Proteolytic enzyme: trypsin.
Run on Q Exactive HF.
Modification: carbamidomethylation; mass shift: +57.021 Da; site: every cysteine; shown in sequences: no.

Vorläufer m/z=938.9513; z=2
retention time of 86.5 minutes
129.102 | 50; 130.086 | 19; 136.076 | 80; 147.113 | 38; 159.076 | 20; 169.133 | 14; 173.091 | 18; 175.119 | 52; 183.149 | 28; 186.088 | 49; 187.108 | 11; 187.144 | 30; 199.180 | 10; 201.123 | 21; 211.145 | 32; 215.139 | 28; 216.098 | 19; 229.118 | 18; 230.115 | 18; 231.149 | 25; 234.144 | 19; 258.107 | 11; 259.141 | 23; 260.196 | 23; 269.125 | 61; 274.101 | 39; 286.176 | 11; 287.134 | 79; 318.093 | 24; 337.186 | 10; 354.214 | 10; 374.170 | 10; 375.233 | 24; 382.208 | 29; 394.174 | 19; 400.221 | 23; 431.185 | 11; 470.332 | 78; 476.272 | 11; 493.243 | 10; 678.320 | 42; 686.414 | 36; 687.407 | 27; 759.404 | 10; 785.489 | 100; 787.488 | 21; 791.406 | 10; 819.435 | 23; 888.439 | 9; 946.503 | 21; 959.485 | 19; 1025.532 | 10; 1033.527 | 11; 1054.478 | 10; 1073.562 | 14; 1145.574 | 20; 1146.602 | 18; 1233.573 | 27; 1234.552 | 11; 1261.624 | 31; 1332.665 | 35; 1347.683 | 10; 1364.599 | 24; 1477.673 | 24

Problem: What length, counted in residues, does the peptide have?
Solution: It contains 16 residues.

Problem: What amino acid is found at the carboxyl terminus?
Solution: The residue is lysine (K).

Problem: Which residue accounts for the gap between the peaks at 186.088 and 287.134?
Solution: Observed difference: 101.046. Matching residue: threonine (T). Residue mass: 101.048.

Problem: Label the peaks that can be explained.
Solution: y1 147.113; y2 260.196; y4 470.332; y6 759.404; y7 888.439; y8 959.485; y10 1233.573; y11 1364.599; y12 1477.673; b2 186.088; b3 287.134; b4 400.221; y1-18 129.102; y1-17 130.086; b3-18 269.125; b4-18 382.208; a3 259.141

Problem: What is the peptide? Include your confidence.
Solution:
#1 ANTILMNCAECEPLLK: confident

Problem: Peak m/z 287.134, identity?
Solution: m/z 287.134 is b3: the first 3 residues (ANT), charge 1+.

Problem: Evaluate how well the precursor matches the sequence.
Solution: The theoretical value, m/z 938.9519, yields a relative error of -0.7 ppm.

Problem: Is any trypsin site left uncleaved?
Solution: The peptide contains none.